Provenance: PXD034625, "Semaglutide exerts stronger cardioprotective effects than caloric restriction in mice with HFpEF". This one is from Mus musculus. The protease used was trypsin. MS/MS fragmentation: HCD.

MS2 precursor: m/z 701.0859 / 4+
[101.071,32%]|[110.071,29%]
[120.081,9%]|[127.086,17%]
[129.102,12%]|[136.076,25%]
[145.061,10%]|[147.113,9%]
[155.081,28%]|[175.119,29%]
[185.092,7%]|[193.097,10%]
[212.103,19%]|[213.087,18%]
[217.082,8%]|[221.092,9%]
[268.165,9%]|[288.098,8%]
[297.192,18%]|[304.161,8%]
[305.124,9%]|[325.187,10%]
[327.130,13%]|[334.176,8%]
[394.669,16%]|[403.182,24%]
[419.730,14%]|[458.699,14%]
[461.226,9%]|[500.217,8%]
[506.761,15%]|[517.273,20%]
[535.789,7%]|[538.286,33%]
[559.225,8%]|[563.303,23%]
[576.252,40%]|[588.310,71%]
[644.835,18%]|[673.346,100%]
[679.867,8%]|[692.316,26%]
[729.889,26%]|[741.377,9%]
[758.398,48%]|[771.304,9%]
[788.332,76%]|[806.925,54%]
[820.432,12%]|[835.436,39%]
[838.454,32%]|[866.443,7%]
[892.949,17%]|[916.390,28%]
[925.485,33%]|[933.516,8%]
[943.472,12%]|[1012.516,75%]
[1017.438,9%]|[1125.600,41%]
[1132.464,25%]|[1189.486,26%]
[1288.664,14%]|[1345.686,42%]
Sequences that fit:
#1 NW[+3.9949]RDPDQTDGPGLGYLSSHIANVER	good, 90%
Elemental formula: C119H181N37O42
Calculated mass: 2800.3165 Da
Precursor mass error: -0.7 ppm
Explained intensity: 89%
Bonds covered: 20 of 24
Organism: Mus musculus
Residues the ladder does not order: N1-W2, P5-D6, H19-I20, N22-V23
Identified fragments:
101.071,Imm-Q
110.071,Imm-H
127.086,internal GP-CO
136.076,Imm-Y
155.081,internal GP
175.119,y1+
185.092,internal DP-CO
193.097,internal GY-CO
212.103,internal GPG
213.087,internal DP
217.082,internal TD
221.092,internal GY
268.165,internal PGL
288.098,b2-NH3+
304.161,y2+
305.124,b2+
325.187,internal GPGL
327.130,internal DGPG
334.176,internal LGY
394.669,b6++
419.730,y7++
458.699,b7++
461.226,b3+
500.217,b8-H2O++
506.761,y9++
517.273,y4+
538.286,y15+++
559.225,b4-NH3+
563.303,y10++
576.252,b4+
588.310,y5+
644.835,y11++
673.346,y12++
729.889,y13++
758.398,y14++
771.304,b6-NH3+
788.332,b6+
806.925,y15++
835.436,y16++
838.454,y7+
892.949,y17++
916.390,b7+
925.485,y8+
943.472,y18++
1012.516,y9+
1017.438,b8+
1125.600,y10+
1132.464,b9+
1189.486,b10+
1288.664,y11+
1345.686,y12+